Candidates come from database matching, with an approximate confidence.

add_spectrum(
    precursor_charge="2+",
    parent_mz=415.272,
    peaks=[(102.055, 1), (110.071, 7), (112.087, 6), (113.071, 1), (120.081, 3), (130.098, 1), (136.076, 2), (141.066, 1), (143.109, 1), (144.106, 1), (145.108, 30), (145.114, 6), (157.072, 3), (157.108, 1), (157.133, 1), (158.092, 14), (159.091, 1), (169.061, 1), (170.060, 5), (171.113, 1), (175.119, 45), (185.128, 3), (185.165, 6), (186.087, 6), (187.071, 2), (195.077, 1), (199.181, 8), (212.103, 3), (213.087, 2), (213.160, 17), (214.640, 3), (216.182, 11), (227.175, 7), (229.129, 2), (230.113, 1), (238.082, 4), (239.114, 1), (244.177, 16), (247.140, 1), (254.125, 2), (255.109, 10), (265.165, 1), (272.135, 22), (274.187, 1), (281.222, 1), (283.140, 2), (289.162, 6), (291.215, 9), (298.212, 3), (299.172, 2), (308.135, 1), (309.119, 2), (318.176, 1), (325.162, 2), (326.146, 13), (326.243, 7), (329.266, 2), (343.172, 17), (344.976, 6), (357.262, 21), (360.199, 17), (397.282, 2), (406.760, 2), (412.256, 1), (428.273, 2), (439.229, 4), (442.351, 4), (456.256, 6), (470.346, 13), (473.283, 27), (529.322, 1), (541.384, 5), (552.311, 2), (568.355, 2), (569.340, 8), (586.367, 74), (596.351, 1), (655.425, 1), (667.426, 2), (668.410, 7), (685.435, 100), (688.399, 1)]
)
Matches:
  [+144.1021]-VLLAGGR (30%)
  [+144.1021]-VLALGGR (25%)
Matched peaks (best match): 112.087 Imm-R-NH3, 145.108 whole tag, 157.108 y1-H2O, 157.133 int LA-CO, 158.092 y1-NH3, 175.119 y1, 185.128 int LA, 186.087 int AGG, 199.181 int LL-CO, 216.182 a1, 227.175 int LL, 244.177 b1, 272.135 y3-NH3, 289.162 y3, 298.212 int LLA, 299.172 int LAGG, 329.266 a2, 343.172 y4-NH3, 357.262 b2, 360.199 y4, 406.760 p-NH3^2, 442.351 a3, 456.256 y5-NH3, 470.346 b3, 473.283 y5, 541.384 b4, 569.340 y6-NH3, 586.367 y6, 655.425 b6

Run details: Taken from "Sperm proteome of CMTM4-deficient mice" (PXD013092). The material is from Mus musculus. The proteins were cleaved with trypsin. MS used: Q Exactive.